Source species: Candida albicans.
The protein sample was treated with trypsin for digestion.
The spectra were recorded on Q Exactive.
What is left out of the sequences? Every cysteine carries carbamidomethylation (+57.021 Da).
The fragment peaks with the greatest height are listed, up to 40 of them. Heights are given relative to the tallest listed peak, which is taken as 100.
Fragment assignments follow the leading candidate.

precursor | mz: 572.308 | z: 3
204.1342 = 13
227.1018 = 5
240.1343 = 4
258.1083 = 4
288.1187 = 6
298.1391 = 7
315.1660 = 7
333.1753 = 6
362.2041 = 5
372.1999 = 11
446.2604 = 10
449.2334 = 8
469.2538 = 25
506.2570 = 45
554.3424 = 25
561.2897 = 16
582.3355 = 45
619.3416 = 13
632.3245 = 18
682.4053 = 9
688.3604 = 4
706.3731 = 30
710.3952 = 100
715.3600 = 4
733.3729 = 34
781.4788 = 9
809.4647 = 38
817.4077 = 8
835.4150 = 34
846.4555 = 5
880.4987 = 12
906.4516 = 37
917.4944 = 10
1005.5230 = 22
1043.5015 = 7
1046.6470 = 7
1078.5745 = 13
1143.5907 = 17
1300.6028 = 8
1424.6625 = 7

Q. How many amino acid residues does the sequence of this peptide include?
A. A total of 18 residues.

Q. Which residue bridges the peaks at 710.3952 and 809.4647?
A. Delta = 99.0695; match: valine (V) (residue mass 99.0684).

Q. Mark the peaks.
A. y4 (362.2041) | y5 (449.2334) | y6 (506.2570) | y7 (619.3416) | y8 (706.3731) | y9 (835.4150) | y10 (906.4516) | y11 (1005.5230) | b4 (372.1999) | b5 (469.2538) | b6 (582.3355) | b7 (710.3952) | b8 (809.4647) | b9 (880.4987) | y8-H2O (688.3604) | y9-H2O (817.4077) | b11-H2O (1078.5745) | a6 (554.3424) | int. AES (288.1187) | int. IGSG (315.1660)

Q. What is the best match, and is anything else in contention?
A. SRGAPIQVAESIGSGSAK
How sure: almost certain